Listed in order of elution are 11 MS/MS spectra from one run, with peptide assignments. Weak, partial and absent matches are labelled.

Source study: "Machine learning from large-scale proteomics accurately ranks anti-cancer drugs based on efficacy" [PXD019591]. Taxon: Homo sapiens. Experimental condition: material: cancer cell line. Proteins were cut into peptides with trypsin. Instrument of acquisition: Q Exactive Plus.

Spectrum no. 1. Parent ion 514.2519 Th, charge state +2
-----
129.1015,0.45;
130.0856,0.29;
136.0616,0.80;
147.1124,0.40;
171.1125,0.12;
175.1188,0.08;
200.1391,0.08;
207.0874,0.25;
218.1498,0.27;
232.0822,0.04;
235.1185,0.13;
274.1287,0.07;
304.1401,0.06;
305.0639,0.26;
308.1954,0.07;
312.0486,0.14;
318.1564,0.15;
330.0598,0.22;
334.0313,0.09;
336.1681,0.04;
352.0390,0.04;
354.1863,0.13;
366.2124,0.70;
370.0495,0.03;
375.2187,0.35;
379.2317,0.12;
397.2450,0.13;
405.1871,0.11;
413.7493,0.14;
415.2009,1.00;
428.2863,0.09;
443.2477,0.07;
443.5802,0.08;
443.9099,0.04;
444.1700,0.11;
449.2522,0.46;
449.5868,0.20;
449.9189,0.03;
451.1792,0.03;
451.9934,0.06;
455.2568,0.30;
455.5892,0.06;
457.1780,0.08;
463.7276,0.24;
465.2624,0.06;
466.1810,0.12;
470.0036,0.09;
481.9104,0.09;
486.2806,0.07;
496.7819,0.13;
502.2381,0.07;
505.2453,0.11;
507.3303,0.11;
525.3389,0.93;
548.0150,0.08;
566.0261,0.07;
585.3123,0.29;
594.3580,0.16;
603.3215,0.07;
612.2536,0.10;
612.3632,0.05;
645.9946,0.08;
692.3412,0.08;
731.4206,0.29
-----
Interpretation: TPHS[+79.9663]PPLAK, 99%
Protein match: Tensin-4 (TNS4, Q8IZW8)
Measured neutral mass: 1026.489 Da
Order taken from the database: P6-L7
Peak annotations: {"y1 +K": 147.1124, "y2 +A": 218.1498, "y4 +PL": 428.2863, "y5 +P": 525.3389, "y6 +S[+79.9663]": 692.3412, "y7^2 +H": 415.2009, "y8^2 +P": 463.7276, "b3 +TPH": 336.1681, "y1-H2O": 129.1015, "y1-NH3": 130.0856, "y2-H2O": 200.1391, "y6-H3PO4": 594.3580, "y7-H3PO4": 731.4206, "y7-H3PO4^2": 366.2124, "b3-H2O": 318.1564, "b4-H3PO4": 405.1871, "b5-H3PO4": 502.2381, "a2": 171.1125, "p-H3PO4^2": 465.2624, "p-H2O^2": 505.2453, "internal PH": 235.1185, "internal HS[+79.9663]": 305.0639, "internal PPL": 308.1954, "internal PPLA": 379.2317}

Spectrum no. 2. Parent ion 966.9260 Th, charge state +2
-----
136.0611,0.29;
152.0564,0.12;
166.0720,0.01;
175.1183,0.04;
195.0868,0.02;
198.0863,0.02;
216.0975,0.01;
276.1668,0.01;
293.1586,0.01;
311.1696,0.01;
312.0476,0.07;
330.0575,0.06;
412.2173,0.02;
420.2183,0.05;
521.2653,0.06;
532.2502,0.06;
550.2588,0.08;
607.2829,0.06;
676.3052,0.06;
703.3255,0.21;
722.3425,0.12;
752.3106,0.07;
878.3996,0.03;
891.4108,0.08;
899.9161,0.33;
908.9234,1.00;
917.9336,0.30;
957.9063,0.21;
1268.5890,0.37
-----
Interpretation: QSLTHGS[+79.9663]SGYINSTGSTR, 45%; QSLTHGSS[+79.9663]GYINSTGSTR, 40%; another sequence or form, 15%
The site of the modification is ambiguous.
Protein match: Collagen alpha-1(XVII) chain (COL17A1, Q9UMD9)
Measured neutral mass: 1931.837 Da
Peak annotations under the best match: {"y1 +R": 175.1183, "y2 +T": 276.1668, "y4 +GS": 420.2183, "y5 +T": 521.2653, "y7 +NS": 722.3425, "y14^2": 752.3106, "b2 +QS": 216.0975, "y13-H3PO4": 1268.5890, "y14-H3PO4^2": 703.3255, "b2-H2O": 198.0863, "b3-H2O": 311.1696, "b4-H2O": 412.2173, "b5-NH3": 550.2588, "b6-NH3": 607.2829, "p-H3PO4^2": 917.9336, "p-H2O^2": 957.9063, "internal HG": 195.0868}

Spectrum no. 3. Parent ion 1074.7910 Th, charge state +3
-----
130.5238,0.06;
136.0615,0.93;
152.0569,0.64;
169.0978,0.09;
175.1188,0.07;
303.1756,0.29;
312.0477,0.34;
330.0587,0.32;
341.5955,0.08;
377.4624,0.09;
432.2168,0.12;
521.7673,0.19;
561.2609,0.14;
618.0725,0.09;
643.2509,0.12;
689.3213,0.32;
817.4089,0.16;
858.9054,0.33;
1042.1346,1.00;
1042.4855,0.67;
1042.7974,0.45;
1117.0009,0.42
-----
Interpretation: APSEEELHGDQTDFGQGSQS[+79.9663]PQKQEEQR, 55%; APSEEELHGDQTDFGQGS[+79.9663]QSPQKQEEQR, 20%; APSEEELHGDQT[+79.9663]DFGQGSQSPQKQEEQR, 10%; APS[+79.9663]EEELHGDQTDFGQGSQSPQKQEEQR, 5%
The site of the modification is ambiguous.
Protein match: Protein phosphatase Slingshot homolog 3 (SSH3, Q8TE77)
Measured neutral mass: 3221.351 Da
Peak annotations under the best match: {"y1 +R": 175.1188, "y2 +Q": 303.1756, "y3 +E": 432.2168, "y4 +E": 561.2609, "y5 +Q": 689.3213, "y6 +K": 817.4089, "y8^2 +PQ": 521.7673, "b2 +AP": 169.0978, "b6": 643.2509, "p-H3PO4^3": 1042.1346}

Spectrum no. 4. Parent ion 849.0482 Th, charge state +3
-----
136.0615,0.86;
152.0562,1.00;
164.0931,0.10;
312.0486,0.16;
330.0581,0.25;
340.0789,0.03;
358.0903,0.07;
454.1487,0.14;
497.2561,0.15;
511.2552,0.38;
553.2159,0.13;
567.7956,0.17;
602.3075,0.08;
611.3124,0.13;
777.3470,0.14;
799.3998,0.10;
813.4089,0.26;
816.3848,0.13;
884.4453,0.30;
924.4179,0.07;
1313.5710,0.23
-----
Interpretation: RLLEGEDAHLSSSQFSSGSQS[+79.9663]SR, 20%; RLLEGEDAHLSSSQFSSGSQSS[+79.9663]R, 20%; RLLEGEDAHLSSSQFSSGS[+79.9663]QSSR, 20%; RLLEGEDAHLSSSQFSS[+79.9663]GSQSSR, 15%; another sequence or form, 25%
The site of the modification is ambiguous.
Measured neutral mass: 2544.123 Da
Peak annotations under the best match: {"b7": 813.4089, "b8 +A": 884.4453, "b9^2 +H": 511.2552, "b10^2 +L": 567.7956, "b11^2 +S": 611.3124, "y8-H3PO4": 777.3470, "y9-H3PO4": 924.4179, "y13-H3PO4": 1313.5710, "b11-H2O^2": 602.3075, "p-H3PO4^3": 816.3848}

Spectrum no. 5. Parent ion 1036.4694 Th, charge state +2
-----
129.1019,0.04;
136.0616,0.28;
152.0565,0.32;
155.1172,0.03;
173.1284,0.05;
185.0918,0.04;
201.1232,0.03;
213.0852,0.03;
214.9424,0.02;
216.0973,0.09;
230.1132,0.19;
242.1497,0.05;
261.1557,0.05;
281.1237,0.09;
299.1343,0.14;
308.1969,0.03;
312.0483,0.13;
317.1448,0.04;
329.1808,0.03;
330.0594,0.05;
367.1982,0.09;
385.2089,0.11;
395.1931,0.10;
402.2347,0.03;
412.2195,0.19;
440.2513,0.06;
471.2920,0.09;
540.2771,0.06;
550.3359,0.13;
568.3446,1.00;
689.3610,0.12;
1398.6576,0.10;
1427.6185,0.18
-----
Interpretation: QTSIQSPSSYGNSS[+79.9663]PPLNK, 60%; QTSIQSPSS[+79.9663]YGNSSPPLNK, 10%; QTSIQSPSSYGNS[+79.9663]SPPLNK, 10%; QTSIQSPS[+79.9663]SYGNSSPPLNK, 5%; another sequence or form, 15%
The site of the modification is ambiguous.
Protein match: Tumor protein 63 (TP63, Q9H3D4)
Measured neutral mass: 2070.924 Da
Peak annotations under the best match: {"y2 +NK": 261.1557, "y4 +PL": 471.2920, "y5 +P": 568.3446, "y13": 1427.6185, "b2 +QT": 230.1132, "b3 +S": 317.1448, "y1-H2O": 129.1019, "b2-NH3": 213.0852, "b3-H2O": 299.1343, "b4-H2O": 412.2195, "b5-H2O": 540.2771, "internal SI-CO": 173.1284, "internal SP": 185.0918, "internal SI": 201.1232, "internal QS": 216.0973, "internal IQ": 242.1497, "internal PPL": 308.1969, "internal SIQ": 329.1808}

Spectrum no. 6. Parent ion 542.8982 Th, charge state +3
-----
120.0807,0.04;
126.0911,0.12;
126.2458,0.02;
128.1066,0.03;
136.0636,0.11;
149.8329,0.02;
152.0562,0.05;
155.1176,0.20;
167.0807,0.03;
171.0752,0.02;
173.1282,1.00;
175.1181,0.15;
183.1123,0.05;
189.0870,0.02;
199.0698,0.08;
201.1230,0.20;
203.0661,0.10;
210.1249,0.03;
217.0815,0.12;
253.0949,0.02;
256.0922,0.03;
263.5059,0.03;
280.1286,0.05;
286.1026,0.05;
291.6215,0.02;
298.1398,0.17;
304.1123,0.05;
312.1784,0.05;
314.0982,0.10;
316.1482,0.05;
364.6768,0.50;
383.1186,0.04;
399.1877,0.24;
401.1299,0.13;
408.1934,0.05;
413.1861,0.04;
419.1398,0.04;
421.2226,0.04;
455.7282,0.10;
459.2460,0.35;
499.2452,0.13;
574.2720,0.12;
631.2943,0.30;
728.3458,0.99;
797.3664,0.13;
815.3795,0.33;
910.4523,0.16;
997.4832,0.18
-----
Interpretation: SLDSESIS[+79.9663]PGDFHR, 98%
Protein match: Rho GTPase-activating protein 29 (ARHGAP29, Q52LW3)
Measured neutral mass: 1625.673 Da
Order taken from the database: S1-L2, S4-S8
Peak annotations: {"y1 +R": 175.1181, "y2 +H": 312.1784, "y3 +F": 459.2460, "y4 +D": 574.2720, "y5 +G": 631.2943, "y6 +P": 728.3458, "y6^2": 364.6768, "b2 +SL": 201.1230, "b3 +D": 316.1482, "y7-H3PO4": 797.3664, "y7-H3PO4^2": 399.1877, "y8-H3PO4": 910.4523, "y8-H3PO4^2": 455.7282, "y9-H3PO4": 997.4832, "y9-H3PO4^2": 499.2452, "b2-H2O": 183.1123, "b3-H2O": 298.1398, "a2": 173.1282, "internal SE-CO": 189.0870, "internal SE-H2O": 199.0698, "internal DS": 203.0661, "internal SE": 217.0815, "internal SES-H2O": 286.1026, "internal SES": 304.1123, "internal DSES": 419.1398, "imm(F)": 120.0807}

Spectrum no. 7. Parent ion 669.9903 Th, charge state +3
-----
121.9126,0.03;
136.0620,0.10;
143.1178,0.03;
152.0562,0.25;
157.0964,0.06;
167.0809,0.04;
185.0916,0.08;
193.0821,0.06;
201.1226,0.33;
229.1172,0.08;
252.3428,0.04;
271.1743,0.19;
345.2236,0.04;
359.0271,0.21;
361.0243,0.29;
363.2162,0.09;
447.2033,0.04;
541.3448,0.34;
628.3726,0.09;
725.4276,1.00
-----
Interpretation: DLSTS[+79.9663]PKPS[+79.9663]PIPSPVLGR, 50%; DLS[+79.9663]TSPKPS[+79.9663]PIPSPVLGR, 10%; DLS[+79.9663]TS[+79.9663]PKPSPIPSPVLGR, 10%; DLST[+79.9663]SPKPS[+79.9663]PIPSPVLGR, 5%; another sequence or form, 25%
The site of the modification is ambiguous.
Measured neutral mass: 2006.949 Da
Peak annotations under the best match: {"y3 +LGR": 345.2236, "y5 +PV": 541.3448, "y5^2": 271.1743, "y6 +S": 628.3726, "y7 +P": 725.4276, "y7^2": 363.2162, "b2 +DL": 229.1172, "a2": 201.1226, "internal PS-CO": 157.0964, "internal PS-H2O": 167.0809, "internal PS": 185.0916}

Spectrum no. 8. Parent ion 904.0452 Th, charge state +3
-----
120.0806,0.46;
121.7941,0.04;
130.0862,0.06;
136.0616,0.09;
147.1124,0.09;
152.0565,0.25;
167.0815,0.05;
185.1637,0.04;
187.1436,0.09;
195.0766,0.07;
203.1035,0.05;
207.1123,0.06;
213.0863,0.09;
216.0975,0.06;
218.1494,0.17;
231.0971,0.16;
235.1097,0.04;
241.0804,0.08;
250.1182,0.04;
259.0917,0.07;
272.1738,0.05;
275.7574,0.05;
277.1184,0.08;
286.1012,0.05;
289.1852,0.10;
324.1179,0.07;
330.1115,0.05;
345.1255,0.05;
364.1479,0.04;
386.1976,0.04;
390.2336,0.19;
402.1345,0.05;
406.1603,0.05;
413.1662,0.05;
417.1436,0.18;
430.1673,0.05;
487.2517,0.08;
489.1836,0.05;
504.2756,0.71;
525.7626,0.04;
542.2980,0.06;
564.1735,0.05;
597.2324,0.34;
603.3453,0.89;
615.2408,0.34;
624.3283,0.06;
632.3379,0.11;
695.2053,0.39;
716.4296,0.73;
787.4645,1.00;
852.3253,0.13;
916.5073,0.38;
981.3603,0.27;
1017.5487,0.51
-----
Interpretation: MSES[+79.9663]PTPC[+57.0215]SGSSFEETEALVNTAAK, 60%; MS[+79.9663]ESPTPC[+57.0215]SGSSFEETEALVNTAAK, 10%; MSESPT[+79.9663]PC[+57.0215]SGSSFEETEALVNTAAK, 10%; MSESPTPC[+57.0215]SGSS[+79.9663]FEETEALVNTAAK, 5%
The site of the modification is ambiguous.
Protein match: Transforming acidic coiled-coil-containing protein 2 (TACC2, O95359)
Measured neutral mass: 2709.114 Da
Peak annotations under the best match: {"y1 +K": 147.1124, "y2 +A": 218.1494, "y3 +A": 289.1852, "y4 +T": 390.2336, "y5 +N": 504.2756, "y6 +V": 603.3453, "y7 +L": 716.4296, "y8 +A": 787.4645, "y9 +E": 916.5073, "y10 +T": 1017.5487, "y1-NH3": 130.0862, "y5-NH3": 487.2517, "b3-H2O": 330.1115, "b4-H3PO4": 417.1436, "b6-H3PO4": 615.2408, "b6-H2O": 695.2053, "internal ET-CO": 203.1035, "internal ET-H2O": 213.0863, "internal NT": 216.0975, "internal ET": 231.0971, "internal EE-H2O": 241.0804, "internal EE": 259.0917, "internal FE": 277.1184, "internal SFE": 364.1479, "internal FEE": 406.1603, "internal EETE": 489.1836, "imm(F)": 120.0806}

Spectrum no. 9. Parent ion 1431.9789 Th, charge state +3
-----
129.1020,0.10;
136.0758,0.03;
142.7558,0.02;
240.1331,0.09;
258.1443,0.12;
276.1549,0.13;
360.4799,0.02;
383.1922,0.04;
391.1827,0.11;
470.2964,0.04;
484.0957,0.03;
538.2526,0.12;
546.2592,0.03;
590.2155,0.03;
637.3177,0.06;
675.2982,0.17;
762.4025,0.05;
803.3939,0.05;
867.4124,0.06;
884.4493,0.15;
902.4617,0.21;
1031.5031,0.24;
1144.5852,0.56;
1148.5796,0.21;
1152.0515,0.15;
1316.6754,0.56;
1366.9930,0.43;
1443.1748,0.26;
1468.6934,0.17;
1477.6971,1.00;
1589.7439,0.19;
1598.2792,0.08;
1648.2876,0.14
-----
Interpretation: LS[+79.9663]AEYEKVELPS[+79.9663]EEQVSGSQGPSEEKPAPLATEVFDEK, 50%; LS[+79.9663]AEYEKVELPSEEQVSGSQGPS[+79.9663]EEKPAPLATEVFDEK, 15%; LS[+79.9663]AEYEKVELPSEEQVSGS[+79.9663]QGPSEEKPAPLATEVFDEK, 15%; LS[+79.9663]AEYEKVELPSEEQVS[+79.9663]GSQGPSEEKPAPLATEVFDEK, 15%
The site of the modification is ambiguous.
Protein match: A-kinase anchor protein 12 (AKAP12, Q02952)
Measured neutral mass: 4292.915 Da
Peak annotations under the best match: {"y2 +EK": 276.1549, "y3 +D": 391.1827, "y4 +F": 538.2526, "y5 +V": 637.3177, "y7 +TE": 867.4124, "y10 +PLA": 1148.5796, "y12 +PA": 1316.6754, "y22^2": 1152.0515, "y1-H2O": 129.1020, "y2-H2O": 258.1443, "y28-H3PO4^2": 1477.6971, "y31-H3PO4^2": 1648.2876, "b4-H3PO4": 383.1922, "b5-H3PO4": 546.2592, "b6-H3PO4": 675.2982, "b7-H3PO4": 803.3939, "b8-H3PO4": 902.4617, "b9-H3PO4": 1031.5031, "b10-H3PO4": 1144.5852, "internal KVEL": 470.2964, "imm(Y)": 136.0758}

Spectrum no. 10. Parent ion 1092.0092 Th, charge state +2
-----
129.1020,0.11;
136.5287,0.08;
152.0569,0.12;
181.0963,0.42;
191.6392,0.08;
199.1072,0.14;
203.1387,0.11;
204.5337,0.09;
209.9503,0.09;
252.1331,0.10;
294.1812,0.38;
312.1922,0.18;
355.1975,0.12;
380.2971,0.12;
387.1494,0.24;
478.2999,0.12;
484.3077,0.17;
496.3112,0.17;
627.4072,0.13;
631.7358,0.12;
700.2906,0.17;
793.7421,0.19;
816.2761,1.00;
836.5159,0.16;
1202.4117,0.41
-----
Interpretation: KSS[+79.9663]SSSGDPSSDPLGSPTLLAL, 10%; KS[+79.9663]SSSSGDPSSDPLGSPTLLAL, 10%; KSSSSS[+79.9663]GDPSSDPLGSPTLLAL, 10%; KSSSS[+79.9663]SGDPSSDPLGSPTLLAL, 10%; another sequence or form, 60%
The site of the modification is ambiguous.
Measured neutral mass: 2182.004 Da
Peak annotations under the best match: {"y2 +AL": 203.1387, "y6": 627.4072, "b8": 816.2761, "b12": 1202.4117, "b2-NH3": 199.1072, "internal PTL-H2O": 294.1812, "internal PTL": 312.1922, "internal PLGS": 355.1975, "internal DPSS": 387.1494, "internal PTLLA": 496.3112}

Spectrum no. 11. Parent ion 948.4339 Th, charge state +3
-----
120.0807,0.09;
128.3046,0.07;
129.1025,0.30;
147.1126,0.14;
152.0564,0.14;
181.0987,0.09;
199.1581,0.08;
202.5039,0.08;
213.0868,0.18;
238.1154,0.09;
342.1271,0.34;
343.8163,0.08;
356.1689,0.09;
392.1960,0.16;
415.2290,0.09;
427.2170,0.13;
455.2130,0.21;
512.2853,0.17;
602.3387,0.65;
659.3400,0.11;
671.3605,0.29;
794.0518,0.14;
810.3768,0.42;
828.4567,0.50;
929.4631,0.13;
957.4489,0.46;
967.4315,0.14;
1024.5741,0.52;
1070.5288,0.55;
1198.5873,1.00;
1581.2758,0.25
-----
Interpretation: [-17.0265]-QTELFAHFIQPSAQKS[+79.9663]PTS[+79.9663]PLNMK, 85%; [-17.0265]-QTELFAHFIQPS[+79.9663]AQKSPTS[+79.9663]PLNMK, 10%
The site of the modification is ambiguous.
Protein match: SWI/SNF-related matrix-associated actin-dependent regulator of chromatin subfamily A member 1 (SMARCA1, P28370)
Measured neutral mass: 2842.280 Da
Order taken from the database: Q1-T2, F5-H7, P11-S16, P17-L21, N22-M23
Peak annotations under the best match: {"y1 +K": 147.1126, "y3 +NM": 392.1960, "y8": 967.4315, "b2 +[-17.0265]-QT": 213.0868, "b3 +E": 342.1271, "b4 +L": 455.2130, "b7 +FAH": 810.3768, "b8 +F": 957.4489, "b9 +I": 1070.5288, "b10 +Q": 1198.5873, "y1-H2O": 129.1025, "a4": 427.2170, "internal FAH": 356.1689, "internal SAQK": 415.2290, "internal PSAQK": 512.2853, "imm(F)": 120.0807}